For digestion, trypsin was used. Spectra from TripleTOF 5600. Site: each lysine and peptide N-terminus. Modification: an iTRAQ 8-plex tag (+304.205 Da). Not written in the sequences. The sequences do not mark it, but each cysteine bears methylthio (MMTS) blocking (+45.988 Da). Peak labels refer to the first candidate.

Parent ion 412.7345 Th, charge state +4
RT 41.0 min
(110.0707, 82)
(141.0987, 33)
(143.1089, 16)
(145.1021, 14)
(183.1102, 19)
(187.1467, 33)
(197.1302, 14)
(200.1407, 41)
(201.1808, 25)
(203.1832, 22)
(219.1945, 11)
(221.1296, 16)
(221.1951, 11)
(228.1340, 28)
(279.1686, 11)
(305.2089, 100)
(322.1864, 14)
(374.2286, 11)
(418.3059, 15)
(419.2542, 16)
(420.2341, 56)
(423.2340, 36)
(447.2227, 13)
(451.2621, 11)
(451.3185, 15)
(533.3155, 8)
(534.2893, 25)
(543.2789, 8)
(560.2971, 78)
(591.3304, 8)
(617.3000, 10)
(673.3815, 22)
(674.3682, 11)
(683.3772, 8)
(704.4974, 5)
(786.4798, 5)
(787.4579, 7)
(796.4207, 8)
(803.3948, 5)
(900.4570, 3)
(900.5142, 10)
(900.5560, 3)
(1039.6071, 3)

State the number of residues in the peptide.
11 residues long.

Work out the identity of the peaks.
y_2 +FR (322.1864) | y_3 +T (423.2340) | y_4 +H (560.2971) | y_5 +I (673.3815) | y_6 +L (786.4798) | y_7 +N (900.5142) | b_1 +D (420.2341) | b_2 +N (534.2893) | y_4-NH3 (543.2789) | imm(H) (110.0707)

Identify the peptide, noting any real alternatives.
DNTINLIHTFR
Confidence: firm
Other candidates: -